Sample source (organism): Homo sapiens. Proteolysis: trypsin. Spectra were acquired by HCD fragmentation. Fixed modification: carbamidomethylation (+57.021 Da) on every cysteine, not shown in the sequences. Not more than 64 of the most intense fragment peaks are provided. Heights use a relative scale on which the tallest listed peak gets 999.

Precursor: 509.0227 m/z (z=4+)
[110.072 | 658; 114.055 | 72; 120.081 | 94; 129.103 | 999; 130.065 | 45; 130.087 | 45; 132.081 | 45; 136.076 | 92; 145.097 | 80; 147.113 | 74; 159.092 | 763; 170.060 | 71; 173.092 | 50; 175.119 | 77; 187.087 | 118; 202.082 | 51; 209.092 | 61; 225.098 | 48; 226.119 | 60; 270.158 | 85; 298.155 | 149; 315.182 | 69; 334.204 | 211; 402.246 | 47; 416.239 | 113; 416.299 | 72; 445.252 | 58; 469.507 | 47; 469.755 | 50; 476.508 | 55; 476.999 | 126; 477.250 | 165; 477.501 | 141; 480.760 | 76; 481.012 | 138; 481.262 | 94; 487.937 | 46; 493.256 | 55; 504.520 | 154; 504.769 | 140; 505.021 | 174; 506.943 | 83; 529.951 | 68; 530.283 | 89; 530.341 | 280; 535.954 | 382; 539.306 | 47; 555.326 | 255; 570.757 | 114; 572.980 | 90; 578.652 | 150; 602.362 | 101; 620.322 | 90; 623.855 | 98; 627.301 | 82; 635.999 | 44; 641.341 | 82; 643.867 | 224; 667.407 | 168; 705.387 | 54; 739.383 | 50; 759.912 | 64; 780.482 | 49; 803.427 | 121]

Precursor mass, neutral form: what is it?
Evaluating 4 × (m/z − 1.00728) gives 2032.062 Da.

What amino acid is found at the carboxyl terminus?
Lysine, i.e. K.

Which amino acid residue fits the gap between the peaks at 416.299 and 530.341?
Measured gap 114.042 versus residue mass 114.043: a match to asparagine (N).

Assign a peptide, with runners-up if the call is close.
(+42.01)-AWKSGGASHSELIHNLRK, probability 99%

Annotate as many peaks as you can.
{"129.10": "y1-H2O", "159.09": "imm(W)", "110.07": "imm(H)", "535.95": "y15^3+", "530.34": "y4", "555.33": "y9^2+", "334.20": "y5^2+", "505.02": "precursor-NH3^4+ isotope", "667.41": "y5", "504.52": "precursor-H2O^4+", "578.65": "y16^3+", "504.77": "precursor-NH3^4+", "481.01": "y17^4+ isotope", "803.43": "y15^2+", "570.76": "b11^2+", "416.24": "y10^3+", "623.86": "y10^2+", "481.26": "y17^4+ 2nd isotope", "506.94": "y14^3+", "627.30": "b12^2+", "480.76": "y17^4+", "147.11": "y1", "114.06": "b1", "416.30": "y3", "315.18": "internal-WK", "759.91": "y14^2+", "445.25": "y11^3+", "202.08": "internal-SGG", "780.48": "y6", "225.10": "internal-SH", "487.94": "y13^3+", "130.09": "y1-NH3"}